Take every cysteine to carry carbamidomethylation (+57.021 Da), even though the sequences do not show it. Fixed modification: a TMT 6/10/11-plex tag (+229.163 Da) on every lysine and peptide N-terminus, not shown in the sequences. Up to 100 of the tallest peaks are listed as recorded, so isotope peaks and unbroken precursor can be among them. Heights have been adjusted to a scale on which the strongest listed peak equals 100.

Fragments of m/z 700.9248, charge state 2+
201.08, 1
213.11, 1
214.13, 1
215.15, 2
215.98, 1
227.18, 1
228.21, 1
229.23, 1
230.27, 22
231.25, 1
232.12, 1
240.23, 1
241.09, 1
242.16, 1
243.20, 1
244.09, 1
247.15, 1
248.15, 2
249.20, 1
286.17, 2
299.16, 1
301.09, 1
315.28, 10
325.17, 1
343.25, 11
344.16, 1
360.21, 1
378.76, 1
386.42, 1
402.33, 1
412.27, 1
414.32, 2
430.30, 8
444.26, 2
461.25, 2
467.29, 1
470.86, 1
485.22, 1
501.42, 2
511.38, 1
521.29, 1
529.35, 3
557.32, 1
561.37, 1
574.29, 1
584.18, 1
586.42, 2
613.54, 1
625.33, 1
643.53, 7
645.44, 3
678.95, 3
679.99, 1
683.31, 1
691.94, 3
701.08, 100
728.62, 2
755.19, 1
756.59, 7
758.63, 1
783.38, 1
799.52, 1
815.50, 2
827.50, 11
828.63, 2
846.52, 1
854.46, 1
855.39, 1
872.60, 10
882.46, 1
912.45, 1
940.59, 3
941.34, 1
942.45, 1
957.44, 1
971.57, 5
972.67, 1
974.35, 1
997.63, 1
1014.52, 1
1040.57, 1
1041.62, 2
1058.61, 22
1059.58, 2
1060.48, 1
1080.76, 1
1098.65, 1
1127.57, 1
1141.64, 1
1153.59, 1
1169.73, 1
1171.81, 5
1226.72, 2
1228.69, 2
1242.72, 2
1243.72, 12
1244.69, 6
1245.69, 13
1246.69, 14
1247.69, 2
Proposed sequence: ISVGGIAITGAGR, very high, 99%
Mods: only the fixed ones
Precursor mass error: +0.0 ppm
Bond coverage: 12 of 12
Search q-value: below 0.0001
Taxon: Mus musculus
Precursor neutral mass: 1399.835 Da
Annotation: 215.15: y2-NH3+; 232.12: y2+; 286.17: y3-NH3+; 315.28: a1+; 343.25: b1+; 360.21: y4+; 402.33: a2+; 412.27: b2-H2O+; 430.30: b2+; 444.26: y5-NH3+; 461.25: y5+; 501.42: a3+; 511.38: b3-H2O+; 529.35: b3+; 557.32: y6-NH3+; 574.29: y6+; 586.42: b4+; 625.33: b5-H2O+; 643.53: b5+; 645.44: y7+; 691.94: prec-H2O++; 756.59: b6+; 799.52: a7+; 815.50: y9+; 827.50: b7+; 828.63: b7+ isotope; 872.60: y10+; 940.59: b8+; 971.57: y11+; 972.67: y11+ isotope; 1040.57: y12-H2O+; 1041.62: b9+; 1058.61: y12+; 1059.58: y12+ isotope; 1098.65: b10+; 1169.73: b11+; 1226.72: b12+

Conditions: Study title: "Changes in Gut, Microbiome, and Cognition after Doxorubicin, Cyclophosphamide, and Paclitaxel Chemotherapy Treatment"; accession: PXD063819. Sample species: Mus musculus. The digesting enzyme was trypsin. Mass spectrometer: Orbitrap Eclipse. Fragments were measured at unit resolution, so match them within 0.5 m/z.